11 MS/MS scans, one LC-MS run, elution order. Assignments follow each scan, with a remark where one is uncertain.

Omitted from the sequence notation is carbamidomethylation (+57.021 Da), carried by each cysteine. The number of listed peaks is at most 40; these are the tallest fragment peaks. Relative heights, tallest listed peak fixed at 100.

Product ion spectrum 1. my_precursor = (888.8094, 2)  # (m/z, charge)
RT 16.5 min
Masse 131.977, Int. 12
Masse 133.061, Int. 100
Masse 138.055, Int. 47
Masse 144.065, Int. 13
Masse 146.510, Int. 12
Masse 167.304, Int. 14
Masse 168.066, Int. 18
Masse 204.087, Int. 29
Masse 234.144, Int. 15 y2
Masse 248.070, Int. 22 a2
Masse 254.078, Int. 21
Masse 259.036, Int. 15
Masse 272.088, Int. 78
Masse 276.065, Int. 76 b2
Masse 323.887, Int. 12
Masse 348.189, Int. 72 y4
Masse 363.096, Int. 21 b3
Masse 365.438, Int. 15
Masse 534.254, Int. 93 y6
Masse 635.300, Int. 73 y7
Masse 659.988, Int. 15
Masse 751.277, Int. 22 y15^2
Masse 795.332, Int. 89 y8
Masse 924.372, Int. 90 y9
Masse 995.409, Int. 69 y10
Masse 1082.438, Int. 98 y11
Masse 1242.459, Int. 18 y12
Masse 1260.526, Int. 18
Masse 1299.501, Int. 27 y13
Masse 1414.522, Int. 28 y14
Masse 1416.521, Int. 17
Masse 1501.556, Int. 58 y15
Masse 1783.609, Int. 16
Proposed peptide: DCSN(deam)GCSAECTGEGGSK
Confidence: 0.99
Matched intensity: 66% | Protein's organism: Homo sapiens | Neutral mass: 1775.604 Da | Stretches of unproven order: D1-C2, G12-E13, S16-K17

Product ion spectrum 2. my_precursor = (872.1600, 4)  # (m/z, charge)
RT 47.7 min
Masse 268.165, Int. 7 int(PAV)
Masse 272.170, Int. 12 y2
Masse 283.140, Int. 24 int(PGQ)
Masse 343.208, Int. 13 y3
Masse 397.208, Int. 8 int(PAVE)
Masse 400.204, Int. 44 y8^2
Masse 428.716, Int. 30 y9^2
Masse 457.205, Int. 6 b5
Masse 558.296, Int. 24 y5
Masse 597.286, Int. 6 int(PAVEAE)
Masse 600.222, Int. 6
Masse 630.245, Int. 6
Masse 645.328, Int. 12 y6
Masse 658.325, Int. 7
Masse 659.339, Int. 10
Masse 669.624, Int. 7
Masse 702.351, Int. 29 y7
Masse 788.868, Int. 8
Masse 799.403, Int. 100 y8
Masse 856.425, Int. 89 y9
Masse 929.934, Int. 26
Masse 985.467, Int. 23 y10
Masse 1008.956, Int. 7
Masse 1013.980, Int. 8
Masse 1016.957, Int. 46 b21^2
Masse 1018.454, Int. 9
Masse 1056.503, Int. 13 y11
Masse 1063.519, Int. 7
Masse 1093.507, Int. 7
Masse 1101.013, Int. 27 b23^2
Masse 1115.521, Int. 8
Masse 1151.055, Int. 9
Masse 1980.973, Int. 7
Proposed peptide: SSPGQPEAGPEGAQERPSQAAPAVEAEGPGSSQAPR as its M+1 isotope
Confidence: 0.85
Matched intensity: 80% | Protein's organism: Homo sapiens | Neutral mass: 3484.611 Da (M+1 peak) | Stretches of unproven order: S1-Q5, P6-A21, P22-A23, V24-E25, S32-Q33, P35-R36

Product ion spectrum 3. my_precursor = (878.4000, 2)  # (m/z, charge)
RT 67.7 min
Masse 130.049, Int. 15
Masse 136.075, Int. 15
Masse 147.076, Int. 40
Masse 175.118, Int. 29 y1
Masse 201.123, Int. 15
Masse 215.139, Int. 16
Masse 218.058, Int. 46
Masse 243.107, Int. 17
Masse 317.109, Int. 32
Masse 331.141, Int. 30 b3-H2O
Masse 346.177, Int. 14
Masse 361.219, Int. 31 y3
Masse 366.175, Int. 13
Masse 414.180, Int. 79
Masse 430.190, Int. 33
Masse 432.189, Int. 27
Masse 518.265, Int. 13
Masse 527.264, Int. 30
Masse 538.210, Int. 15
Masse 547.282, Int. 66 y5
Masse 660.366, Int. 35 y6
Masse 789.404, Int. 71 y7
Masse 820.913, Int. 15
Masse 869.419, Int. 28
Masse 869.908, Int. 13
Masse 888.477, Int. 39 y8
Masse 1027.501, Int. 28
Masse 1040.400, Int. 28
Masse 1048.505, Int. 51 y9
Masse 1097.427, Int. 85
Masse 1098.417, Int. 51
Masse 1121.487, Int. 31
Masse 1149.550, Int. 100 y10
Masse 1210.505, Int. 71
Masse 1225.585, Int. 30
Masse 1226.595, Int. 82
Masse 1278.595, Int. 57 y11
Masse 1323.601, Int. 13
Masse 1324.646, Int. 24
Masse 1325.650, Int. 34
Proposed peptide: FSNQETCVEIGESVR as its M+1 isotope
Confidence: 0.55
Also possible: FSNQ(deam)ETCVEIGESVR - 0.25; FSN(deam)QETCVEIGESVR - 0.05
Protein's organism: Homo sapiens | Neutral mass: 1754.785 Da (M+1 peak)

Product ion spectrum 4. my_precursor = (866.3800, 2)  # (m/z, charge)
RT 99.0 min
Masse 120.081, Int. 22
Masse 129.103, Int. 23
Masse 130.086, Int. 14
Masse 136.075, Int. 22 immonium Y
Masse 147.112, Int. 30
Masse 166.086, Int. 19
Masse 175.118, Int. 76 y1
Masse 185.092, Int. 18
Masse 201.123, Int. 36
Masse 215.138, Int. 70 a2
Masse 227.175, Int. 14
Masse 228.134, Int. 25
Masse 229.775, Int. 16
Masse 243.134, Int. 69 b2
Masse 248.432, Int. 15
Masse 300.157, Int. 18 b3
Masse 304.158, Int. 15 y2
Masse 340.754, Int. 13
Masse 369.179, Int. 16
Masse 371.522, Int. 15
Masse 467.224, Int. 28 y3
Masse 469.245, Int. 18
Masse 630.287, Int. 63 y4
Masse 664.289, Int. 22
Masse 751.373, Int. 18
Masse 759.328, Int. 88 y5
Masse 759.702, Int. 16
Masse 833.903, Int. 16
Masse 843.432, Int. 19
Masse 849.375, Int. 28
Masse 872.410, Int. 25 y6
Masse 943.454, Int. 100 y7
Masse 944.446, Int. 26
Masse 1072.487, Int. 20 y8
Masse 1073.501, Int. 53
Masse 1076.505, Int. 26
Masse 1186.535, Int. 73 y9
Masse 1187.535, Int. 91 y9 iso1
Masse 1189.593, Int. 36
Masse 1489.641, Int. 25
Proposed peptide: LEGN(deam)MNEALEYYER
Confidence: 0.90
Also possible: LEGNMN(deam)EALEYYER - 0.10
Matched intensity: 57% | Protein's organism: Homo sapiens | Neutral mass: 1730.745 Da | Stretches of unproven order: L1-E2, N4-M5

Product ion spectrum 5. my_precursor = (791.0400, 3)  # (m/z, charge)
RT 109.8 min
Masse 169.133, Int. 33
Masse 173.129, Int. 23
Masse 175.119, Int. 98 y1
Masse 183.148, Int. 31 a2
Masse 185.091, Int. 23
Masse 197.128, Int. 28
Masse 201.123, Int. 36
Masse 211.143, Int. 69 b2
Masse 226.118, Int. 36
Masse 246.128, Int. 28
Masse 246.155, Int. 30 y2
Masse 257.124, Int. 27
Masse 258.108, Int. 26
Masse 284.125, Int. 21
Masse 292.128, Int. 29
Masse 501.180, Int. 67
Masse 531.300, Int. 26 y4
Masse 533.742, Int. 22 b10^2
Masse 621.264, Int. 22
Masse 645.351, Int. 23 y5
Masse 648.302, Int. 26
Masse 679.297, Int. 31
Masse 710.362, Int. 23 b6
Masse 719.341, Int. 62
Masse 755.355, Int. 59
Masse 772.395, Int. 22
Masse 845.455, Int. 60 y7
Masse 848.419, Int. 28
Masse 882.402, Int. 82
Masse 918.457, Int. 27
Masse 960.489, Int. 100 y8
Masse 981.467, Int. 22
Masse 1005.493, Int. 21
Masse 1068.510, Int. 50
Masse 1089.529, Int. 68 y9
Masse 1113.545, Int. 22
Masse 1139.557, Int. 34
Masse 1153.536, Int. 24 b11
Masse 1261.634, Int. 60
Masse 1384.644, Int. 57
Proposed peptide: PLFQHSPGDSSQEDSLNWVAR as its M+1 isotope
Confidence: 0.85
Matched intensity: 36% | Protein's organism: Homo sapiens | Neutral mass: 2370.098 Da (M+1 peak) | Stretches of unproven order: P1-L2, F3-S6, P7-S10, S15-L16, W18-V19

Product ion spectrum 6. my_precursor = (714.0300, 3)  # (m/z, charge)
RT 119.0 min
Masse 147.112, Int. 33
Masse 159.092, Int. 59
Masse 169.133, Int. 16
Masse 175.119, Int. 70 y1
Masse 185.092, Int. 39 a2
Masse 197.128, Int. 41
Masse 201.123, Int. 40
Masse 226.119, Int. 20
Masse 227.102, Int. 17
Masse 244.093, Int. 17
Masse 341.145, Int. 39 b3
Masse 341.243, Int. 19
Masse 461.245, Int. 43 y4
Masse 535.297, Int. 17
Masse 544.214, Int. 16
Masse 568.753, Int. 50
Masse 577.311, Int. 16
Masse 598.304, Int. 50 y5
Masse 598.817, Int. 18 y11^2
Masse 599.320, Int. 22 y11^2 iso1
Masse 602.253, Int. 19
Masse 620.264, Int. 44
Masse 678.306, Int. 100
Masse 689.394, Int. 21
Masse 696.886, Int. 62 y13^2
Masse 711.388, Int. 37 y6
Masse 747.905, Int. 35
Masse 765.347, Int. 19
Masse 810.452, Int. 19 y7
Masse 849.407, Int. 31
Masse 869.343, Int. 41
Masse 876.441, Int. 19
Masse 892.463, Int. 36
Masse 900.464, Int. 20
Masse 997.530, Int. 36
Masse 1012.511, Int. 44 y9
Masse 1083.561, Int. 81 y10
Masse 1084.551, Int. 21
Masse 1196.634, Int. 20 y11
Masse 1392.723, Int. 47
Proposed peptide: DPQFSATPVLASDVIHAQSR as its M+1 isotope
Confidence: 0.90
Matched intensity: 39% | Protein's organism: Homo sapiens | Neutral mass: 2139.068 Da (M+1 peak) | Stretches of unproven order: D1-Q3, F4-T7, P8-V9, S12-D13, A17-S19

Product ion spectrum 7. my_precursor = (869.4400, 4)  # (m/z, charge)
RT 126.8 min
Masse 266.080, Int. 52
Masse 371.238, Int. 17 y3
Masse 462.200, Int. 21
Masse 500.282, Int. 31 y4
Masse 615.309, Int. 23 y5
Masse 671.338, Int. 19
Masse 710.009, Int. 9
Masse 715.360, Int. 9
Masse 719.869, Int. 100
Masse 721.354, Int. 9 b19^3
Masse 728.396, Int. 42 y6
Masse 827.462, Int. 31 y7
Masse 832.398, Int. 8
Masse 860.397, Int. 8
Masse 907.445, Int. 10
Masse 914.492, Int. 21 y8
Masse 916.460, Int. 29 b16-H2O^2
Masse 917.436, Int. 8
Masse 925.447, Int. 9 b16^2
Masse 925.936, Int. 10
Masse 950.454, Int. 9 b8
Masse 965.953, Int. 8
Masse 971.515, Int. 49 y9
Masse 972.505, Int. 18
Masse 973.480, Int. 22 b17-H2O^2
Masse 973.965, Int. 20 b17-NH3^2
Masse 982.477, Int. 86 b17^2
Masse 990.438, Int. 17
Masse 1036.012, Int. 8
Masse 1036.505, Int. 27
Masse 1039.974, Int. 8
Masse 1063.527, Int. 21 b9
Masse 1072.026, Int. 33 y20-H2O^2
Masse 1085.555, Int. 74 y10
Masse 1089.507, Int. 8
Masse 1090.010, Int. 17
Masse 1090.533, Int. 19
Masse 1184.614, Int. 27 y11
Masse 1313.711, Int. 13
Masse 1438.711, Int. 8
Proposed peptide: IEIHEQEAILHNFSSTNPTQVNGSVIDEPVR as its M+1 isotope
Confidence: 0.85
Matched intensity: 58% | Protein's organism: Homo sapiens | Neutral mass: 3473.731 Da (M+1 peak) | Stretches of unproven order: I1-A8, L10-T16, P18-T19, P29-R31

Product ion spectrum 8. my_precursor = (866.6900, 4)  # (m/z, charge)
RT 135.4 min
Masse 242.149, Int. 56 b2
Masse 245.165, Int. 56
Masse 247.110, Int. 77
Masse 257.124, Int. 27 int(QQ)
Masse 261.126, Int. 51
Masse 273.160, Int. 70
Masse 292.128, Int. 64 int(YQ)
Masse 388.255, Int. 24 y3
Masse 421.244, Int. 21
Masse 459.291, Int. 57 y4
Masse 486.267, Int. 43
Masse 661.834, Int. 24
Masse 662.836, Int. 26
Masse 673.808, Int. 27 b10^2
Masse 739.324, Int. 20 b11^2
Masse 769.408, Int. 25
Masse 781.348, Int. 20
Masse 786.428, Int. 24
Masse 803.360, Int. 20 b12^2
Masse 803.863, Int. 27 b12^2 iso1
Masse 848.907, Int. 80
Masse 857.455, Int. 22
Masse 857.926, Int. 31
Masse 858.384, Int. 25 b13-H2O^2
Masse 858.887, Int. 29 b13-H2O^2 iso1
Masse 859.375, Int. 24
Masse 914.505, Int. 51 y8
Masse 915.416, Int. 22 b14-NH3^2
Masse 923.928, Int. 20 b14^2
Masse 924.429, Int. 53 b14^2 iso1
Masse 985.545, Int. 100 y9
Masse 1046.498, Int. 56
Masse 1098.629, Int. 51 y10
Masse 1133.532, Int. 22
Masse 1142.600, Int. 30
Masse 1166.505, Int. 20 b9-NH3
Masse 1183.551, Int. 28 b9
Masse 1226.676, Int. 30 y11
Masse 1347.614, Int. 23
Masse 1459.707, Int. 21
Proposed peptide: QLQEQHYQQYMQQLYQVQLAQQQAALQK as its M+1 isotope
Confidence: 0.90
Matched intensity: 50% | Protein's organism: Homo sapiens | Neutral mass: 3462.731 Da (M+1 peak) | Stretches of unproven order: Q1-L2, Q3-Q9, Q13-L14, Y15-V17, Q21-A24, L26-K28

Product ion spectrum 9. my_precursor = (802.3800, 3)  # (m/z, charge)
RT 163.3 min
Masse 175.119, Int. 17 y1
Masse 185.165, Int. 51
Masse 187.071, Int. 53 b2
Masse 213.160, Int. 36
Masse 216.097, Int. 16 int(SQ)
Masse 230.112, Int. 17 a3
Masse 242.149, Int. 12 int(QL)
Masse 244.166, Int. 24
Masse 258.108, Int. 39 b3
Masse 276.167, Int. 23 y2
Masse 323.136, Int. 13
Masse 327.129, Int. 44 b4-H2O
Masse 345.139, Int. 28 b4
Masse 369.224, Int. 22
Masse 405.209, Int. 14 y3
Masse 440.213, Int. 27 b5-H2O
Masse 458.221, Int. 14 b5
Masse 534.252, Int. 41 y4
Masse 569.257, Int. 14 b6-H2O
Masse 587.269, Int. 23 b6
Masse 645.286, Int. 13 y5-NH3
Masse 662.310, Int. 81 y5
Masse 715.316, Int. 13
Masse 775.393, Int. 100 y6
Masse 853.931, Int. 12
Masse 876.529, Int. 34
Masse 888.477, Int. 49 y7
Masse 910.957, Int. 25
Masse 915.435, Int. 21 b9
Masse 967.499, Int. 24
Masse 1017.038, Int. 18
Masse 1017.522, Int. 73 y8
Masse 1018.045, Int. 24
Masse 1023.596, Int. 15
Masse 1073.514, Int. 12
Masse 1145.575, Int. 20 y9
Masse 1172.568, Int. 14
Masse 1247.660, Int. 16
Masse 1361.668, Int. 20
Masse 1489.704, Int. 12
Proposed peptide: DAASLESQLQ(deam)DTQELLQEETR
Confidence: 0.40
Also possible: DAASLESQLQDTQELLQEETR as its M+1 isotope - 0.35; DAASLESQ(deam)LQDTQELLQEETR - 0.20
Protein's organism: Homo sapiens | Neutral mass: 2404.118 Da

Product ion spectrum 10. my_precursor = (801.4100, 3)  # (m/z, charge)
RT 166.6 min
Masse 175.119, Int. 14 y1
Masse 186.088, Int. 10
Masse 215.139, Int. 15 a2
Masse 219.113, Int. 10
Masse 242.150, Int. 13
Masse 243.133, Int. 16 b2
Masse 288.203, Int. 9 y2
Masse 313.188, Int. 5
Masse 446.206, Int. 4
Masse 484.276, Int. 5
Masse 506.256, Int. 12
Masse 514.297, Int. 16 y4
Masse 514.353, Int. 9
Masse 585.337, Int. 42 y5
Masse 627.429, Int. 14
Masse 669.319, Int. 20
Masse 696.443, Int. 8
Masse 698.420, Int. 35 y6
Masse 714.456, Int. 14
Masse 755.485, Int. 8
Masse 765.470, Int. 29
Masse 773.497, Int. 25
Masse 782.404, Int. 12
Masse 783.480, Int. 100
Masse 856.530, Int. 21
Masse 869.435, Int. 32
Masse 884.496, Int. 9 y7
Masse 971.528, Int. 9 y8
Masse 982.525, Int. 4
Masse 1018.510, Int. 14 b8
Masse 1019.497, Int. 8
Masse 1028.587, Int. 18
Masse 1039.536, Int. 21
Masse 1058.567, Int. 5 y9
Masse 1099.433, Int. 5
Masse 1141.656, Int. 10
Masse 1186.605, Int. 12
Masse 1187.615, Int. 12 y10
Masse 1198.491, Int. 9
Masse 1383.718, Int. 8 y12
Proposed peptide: IETFLNHYPVESSWIAPELR as its M+1 isotope
Confidence: 0.85
Also possible: IETFLN(deam)HYPVESSWIAPELR - 0.05
Matched intensity: 32% | Protein's organism: Homo sapiens | Neutral mass: 2401.208 Da (M+1 peak) | Stretches of unproven order: I1-E2, T3-Y8, P9-V10, P17-E18

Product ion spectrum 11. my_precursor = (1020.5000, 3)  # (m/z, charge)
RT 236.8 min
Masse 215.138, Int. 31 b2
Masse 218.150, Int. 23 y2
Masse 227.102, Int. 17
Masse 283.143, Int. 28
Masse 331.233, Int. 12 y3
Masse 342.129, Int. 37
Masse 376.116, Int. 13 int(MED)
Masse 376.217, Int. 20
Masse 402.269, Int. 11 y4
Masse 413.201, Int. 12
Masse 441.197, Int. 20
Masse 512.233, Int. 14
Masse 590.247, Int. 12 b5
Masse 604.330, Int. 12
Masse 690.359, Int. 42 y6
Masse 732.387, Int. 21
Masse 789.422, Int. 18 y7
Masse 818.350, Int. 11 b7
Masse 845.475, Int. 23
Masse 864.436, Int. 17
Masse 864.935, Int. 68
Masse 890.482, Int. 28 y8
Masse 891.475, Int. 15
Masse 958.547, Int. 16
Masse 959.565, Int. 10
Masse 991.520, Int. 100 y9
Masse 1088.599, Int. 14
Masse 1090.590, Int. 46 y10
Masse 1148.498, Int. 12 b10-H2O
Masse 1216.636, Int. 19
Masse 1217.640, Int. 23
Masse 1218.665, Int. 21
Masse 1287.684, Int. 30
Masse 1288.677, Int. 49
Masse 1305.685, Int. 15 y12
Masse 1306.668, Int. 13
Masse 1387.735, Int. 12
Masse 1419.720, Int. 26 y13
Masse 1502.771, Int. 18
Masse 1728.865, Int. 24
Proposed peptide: TLMEDVENSFFLNVNSQVTTVCQALAK as its M+1 isotope
Confidence: 0.85
Matched intensity: 42% | Protein's organism: Homo sapiens | Neutral mass: 3058.478 Da (M+1 peak) | Stretches of unproven order: T1-L2, M3-D5, V6-E7, N8-V14, S16-Q17, C22-Q23, A26-K27

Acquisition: Source species: Homo sapiens. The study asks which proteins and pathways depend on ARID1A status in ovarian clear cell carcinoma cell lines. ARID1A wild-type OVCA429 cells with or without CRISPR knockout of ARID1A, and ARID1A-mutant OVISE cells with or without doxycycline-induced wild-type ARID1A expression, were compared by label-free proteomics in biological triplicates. Recorded for this sample: material: cultured cells; medium: RPMI 1640 with 10% fetal calf serum. The digest was prepared with trypsin. Peptides were fragmented with HCD.